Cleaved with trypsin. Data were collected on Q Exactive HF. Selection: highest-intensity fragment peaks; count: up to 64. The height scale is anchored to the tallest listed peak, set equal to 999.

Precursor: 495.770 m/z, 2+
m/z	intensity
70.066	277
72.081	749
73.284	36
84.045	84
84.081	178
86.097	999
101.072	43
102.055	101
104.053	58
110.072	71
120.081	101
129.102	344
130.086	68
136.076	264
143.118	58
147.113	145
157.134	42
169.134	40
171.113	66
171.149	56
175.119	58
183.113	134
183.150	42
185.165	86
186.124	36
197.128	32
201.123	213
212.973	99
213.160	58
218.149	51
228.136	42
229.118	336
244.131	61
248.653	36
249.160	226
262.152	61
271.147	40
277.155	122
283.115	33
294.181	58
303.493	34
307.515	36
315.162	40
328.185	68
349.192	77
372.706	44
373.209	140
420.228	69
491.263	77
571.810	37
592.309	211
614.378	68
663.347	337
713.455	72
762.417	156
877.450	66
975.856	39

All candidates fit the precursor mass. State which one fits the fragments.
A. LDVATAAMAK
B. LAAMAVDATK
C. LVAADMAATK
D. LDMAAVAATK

Candidate A, LDVATAAMAK.

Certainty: firm, 99%
Peaks accounted for: imm(V) (72.081); imm(K-NH3) (84.081); imm(L/I) (86.097); imm(M) (104.053); y_1-H2O+ (129.102); y_1-NH3+ (130.086); int VA-CO (143.118); y_1+ (147.113); int VA (171.113); a_2+ (201.123); y_2+ (218.149); b_2+ (229.118); int ATA (244.131); b_3+ (328.185); y_3+ (349.192); y_8-H2O++ (372.706); y_4+ (420.228); y_5+ (491.263); y_6+ (592.309); y_7+ (663.347); y_8+ (762.417); y_9+ (877.450)